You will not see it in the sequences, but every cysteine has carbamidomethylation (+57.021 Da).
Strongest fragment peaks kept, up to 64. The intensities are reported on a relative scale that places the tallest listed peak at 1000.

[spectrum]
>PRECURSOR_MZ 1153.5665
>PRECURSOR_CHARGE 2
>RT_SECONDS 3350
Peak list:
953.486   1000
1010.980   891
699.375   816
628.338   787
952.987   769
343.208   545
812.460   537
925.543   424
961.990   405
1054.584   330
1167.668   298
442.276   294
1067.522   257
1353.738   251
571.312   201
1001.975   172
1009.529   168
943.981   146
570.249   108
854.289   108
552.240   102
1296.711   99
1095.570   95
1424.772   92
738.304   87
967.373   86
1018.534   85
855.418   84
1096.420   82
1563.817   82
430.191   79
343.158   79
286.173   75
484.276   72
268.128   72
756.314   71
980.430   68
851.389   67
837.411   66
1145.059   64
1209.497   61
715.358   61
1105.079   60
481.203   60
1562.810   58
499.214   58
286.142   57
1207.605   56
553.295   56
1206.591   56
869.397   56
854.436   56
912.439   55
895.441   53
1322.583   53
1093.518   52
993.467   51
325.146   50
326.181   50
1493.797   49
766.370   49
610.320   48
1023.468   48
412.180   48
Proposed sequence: TALPTSGSS[Phospho]AGELELLAGEVPAR
Match confidence: high
Next best: TALPTS[Phospho]GSSAGELELLAGEVPAR - very low
Mass error: -0.8 ppm
Bond coverage: 15 of 22
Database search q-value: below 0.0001
Observed mass: 2305.118 Da
Order not fixed by the main ion series: T1-A2, P4-T5, G7-S8, A17-E19, P21-R23
Peak assignments (best match): 343.208 (y(3)) | 442.276 (y(4)) | 699.375 (y(7)) | 812.460 (y(8)) | 925.543 (y(9)) | 1054.584 (y(10)) | 1167.668 (y(11)) | 1296.711 (y(12)) | 1353.738 (y(13)) | 1424.772 (y(14)) | 1010.980 (y(20)^2) | 1067.522 (y(21)^2) | 286.173 (b(3)) | 484.276 (b(5)) | 571.312 (b(6)) | 715.358 (b(8)) | 326.181 (y(3)-NH3) | 1493.797 (y(15)-H3PO4) | 961.990 (y(20)-H3PO4^2) | 1001.975 (y(20)-H2O^2) | 1018.534 (y(21)-H3PO4^2) | 553.295 (b(6)-H2O) | 610.320 (b(7)-H2O) | 855.418 (b(10)-H3PO4) | 912.439 (b(11)-H3PO4) | 1145.059 (precursor-NH3^2) | 343.158 (PTSG internal) | 430.191 (PTSGS internal)

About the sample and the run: organism=Homo sapiens. Proteolysis: trypsin. The experiment used autoflex as its mass spectrometer.